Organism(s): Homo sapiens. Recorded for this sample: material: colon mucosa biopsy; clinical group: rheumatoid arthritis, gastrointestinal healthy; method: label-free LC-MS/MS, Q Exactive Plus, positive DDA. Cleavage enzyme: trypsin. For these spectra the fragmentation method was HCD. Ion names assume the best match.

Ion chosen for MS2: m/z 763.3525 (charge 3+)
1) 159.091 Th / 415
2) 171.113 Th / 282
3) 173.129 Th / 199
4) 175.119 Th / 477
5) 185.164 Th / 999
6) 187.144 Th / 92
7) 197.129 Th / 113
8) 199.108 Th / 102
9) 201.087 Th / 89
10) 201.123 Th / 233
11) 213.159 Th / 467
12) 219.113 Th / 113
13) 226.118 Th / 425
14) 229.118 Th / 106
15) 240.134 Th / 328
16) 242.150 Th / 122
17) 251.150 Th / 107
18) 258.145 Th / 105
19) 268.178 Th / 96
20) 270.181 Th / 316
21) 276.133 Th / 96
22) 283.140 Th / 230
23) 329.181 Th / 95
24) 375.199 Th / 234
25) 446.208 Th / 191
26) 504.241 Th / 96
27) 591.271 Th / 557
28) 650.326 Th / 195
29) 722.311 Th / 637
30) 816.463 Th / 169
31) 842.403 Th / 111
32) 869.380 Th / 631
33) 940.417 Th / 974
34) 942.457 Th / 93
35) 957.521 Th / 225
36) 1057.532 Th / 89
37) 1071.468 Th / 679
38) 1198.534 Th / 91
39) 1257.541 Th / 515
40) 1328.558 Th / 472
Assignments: y1 (175.119); y3 (375.199); y4 (504.241); y5 (591.271); y6 (722.311); y7 (869.380); y8 (940.417); y9 (1071.468); y10 (1257.541); b3 (283.140); b4 (446.208); b9-H2O (942.457); TV-CO internal (173.129); EA internal (201.087); TV internal (201.123); AF internal (219.113); PQ internal (226.118); VE internal (229.118); EK-H2O internal (240.134); EK internal (258.145); EKA internal (329.181); immonium W (159.091)
Putative IDs:
* GPQYGTVEKAWMAFMSEAER | almost certain
Chemical formula: C101H150N26O31S2
Calculated mass: 2287.0402 Da
Share of listed intensity explained: 64%
Taxon: Homo sapiens
Order not shown by the fragments: G1-Q3, G5-A10, A18-E19